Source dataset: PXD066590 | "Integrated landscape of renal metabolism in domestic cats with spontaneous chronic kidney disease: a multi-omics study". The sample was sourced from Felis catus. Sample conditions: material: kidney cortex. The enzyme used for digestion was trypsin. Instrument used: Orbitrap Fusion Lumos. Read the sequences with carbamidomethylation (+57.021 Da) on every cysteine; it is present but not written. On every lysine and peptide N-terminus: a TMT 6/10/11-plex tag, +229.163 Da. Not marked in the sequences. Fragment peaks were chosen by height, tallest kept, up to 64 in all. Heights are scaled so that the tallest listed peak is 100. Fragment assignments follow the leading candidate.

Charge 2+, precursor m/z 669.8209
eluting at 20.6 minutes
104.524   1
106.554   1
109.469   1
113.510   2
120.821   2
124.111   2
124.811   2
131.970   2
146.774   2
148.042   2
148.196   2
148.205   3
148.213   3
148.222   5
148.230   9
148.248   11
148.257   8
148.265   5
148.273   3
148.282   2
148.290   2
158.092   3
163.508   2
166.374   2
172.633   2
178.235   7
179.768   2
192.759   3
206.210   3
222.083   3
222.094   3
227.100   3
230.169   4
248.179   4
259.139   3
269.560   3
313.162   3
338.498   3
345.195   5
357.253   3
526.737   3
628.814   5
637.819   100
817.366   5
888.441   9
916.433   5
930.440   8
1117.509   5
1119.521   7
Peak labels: 345.195: b1, 817.366: b6, 916.433: b7, 158.092: y1-NH3, 259.139: y2-NH3, 930.440: y9-CH4SO, 888.441: a7, 637.819: prec-CH4SO^2, 230.169: intact tag
Sequence: DGPCGTVM[+15.9949]TR
Assignment confidence: fairly high, 90%
Molecular formula: C50[13C]4H92N15[15N]O19S2; Share of listed intensity explained: 51%; Backbone bonds with an ion: 3 of 9; Taxon: Felis catus; Residues the ladder does not order: G2-T6, M8-R10